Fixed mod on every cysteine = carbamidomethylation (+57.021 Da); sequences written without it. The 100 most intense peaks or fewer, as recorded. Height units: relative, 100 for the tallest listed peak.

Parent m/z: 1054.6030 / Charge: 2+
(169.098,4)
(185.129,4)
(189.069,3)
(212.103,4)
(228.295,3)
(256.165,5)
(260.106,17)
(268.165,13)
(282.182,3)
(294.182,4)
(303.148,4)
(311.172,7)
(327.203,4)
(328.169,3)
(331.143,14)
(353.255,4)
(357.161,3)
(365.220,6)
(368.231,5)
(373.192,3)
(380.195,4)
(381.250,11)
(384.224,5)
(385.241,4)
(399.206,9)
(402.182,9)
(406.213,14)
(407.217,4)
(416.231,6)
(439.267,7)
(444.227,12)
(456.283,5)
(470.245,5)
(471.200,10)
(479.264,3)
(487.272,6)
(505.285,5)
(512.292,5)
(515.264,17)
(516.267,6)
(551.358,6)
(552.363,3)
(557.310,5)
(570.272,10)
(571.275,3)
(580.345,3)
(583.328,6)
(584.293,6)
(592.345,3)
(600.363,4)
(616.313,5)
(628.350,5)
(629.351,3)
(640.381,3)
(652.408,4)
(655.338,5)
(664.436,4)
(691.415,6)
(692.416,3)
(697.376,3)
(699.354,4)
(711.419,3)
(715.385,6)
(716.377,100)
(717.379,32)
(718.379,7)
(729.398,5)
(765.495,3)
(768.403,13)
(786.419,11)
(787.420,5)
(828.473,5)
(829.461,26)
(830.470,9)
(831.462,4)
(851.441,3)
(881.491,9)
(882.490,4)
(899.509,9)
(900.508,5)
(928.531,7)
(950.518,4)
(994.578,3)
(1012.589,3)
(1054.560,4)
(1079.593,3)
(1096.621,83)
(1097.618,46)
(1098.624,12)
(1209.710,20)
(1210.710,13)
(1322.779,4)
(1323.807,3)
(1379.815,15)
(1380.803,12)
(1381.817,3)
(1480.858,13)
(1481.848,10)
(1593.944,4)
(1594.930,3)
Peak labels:
406.21 → y3
505.29 → y4
716.38 → y6
829.46 → y7
928.53 → y8
1096.62 → y10
1209.71 → y11
1322.78 → y12
1379.82 → y13
1480.86 → y14
1593.94 → y15
189.07 → b2
260.11 → b3
331.14 → b4
444.23 → b5
515.26 → b6
628.35 → b7
729.40 → b8
786.42 → b9
899.51 → b10
1012.59 → b11
487.27 → y4-H2O
699.35 → y6-NH3
1079.59 → y10-NH3
768.40 → b9-H2O
881.49 → b10-H2O
994.58 → b11-H2O
303.15 → a4
416.23 → a5
169.10 → internal-PA
185.13 → internal-AL
212.10 → internal-PN
256.17 → internal-AAL
268.17 → internal-PAV
282.18 → internal-LPA
311.17 → internal-PNV
327.20 → internal-AALA
381.25 → internal-GLLP
471.20 → internal-PNVC
570.27 → internal-PNVCV
592.35 → internal-PAVLPN
407.22 → y3 isotope
516.27 → b6 isotope
571.28 → internal-PNVCV isotope
629.35 → b7 isotope
717.38 → y6 isotope
718.38 → y6 2nd isotope
787.42 → b9 isotope
830.47 → y7 isotope
882.49 → b10-H2O isotope
900.51 → b10 isotope
1097.62 → y10 isotope
1098.62 → y10 2nd isotope
1210.71 → y11 isotope
Candidates: {"GMAALALTGLLPAVLPNVCVK": "near certain, 99%"}
Calculated monoisotopic mass: 2107.1897 Da; Precursor error: +0.8 ppm; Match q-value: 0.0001; Observed mass: 2107.191 Da; Stretches of unproven order: G1-M2, P12-A13, P16-N17, C19-K21

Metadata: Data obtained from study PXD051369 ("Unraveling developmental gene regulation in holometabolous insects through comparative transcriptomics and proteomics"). In terms of species, the sample is from Bombyx mori. Conditions of this sample: material: whole animal; time: egg, freshly laid (white); stage: egg. The protein sample was treated with trypsin for digestion. Which instrument and fragmentation? Orbitrap Exploris 480 and HCD.